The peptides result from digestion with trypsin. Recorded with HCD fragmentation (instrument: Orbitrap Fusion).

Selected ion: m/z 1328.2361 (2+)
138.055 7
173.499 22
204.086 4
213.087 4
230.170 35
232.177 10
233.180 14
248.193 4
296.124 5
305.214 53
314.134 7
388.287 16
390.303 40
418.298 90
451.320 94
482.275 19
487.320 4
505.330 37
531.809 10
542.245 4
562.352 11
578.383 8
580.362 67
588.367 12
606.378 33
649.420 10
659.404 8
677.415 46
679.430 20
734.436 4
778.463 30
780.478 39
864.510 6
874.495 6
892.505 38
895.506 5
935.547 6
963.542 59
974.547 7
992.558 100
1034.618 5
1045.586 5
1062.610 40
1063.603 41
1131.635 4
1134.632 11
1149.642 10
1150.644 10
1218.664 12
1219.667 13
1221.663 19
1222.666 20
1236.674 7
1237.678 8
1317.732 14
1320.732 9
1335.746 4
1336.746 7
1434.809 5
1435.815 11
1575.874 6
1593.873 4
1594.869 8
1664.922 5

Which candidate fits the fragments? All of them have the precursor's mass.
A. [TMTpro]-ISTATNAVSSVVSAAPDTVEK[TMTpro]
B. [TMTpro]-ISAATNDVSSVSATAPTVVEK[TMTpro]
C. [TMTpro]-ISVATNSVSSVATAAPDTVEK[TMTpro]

The peptide is [TMTpro]-ISTATNAVSSVVSAAPDTVEK[TMTpro] (A).

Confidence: 99%
Fragment matches:
mz,ion
992.558,y6
451.320,y1
418.298,b1
580.362,y2
963.542,b7
305.214,tag ion
677.415,b4
1063.603,y7
1062.610,b8
390.303,a1
780.478,y4
892.505,b6
505.330,b2
606.378,b3
778.463,b5
679.430,y3
1222.666,y9 isotope
1221.663,y9
1317.732,b11-H2O
1219.667,b10-H2O isotope
588.367,b3-H2O
1218.664,b10-H2O
1134.632,y8
562.352,y2-H2O
649.420,a4
1150.644,b9 isotope
1149.642,b9
1320.732,y10
578.383,a3
659.404,b4-H2O
1594.869,y13 isotope
1237.678,b10 isotope
974.547,y6-H2O
1236.674,b10
314.134,PDT internal
935.547,a7
864.510,a6
874.495,b6-H2O
296.124,PDT-H2O internal
1434.809,b12
1045.586,b8-NH3
1034.618,a8
895.506,y5
1593.873,y13
542.245,PDTVE internal
487.320,b2-H2O
213.087,PD internal
1335.746,b11
1131.635,b9-H2O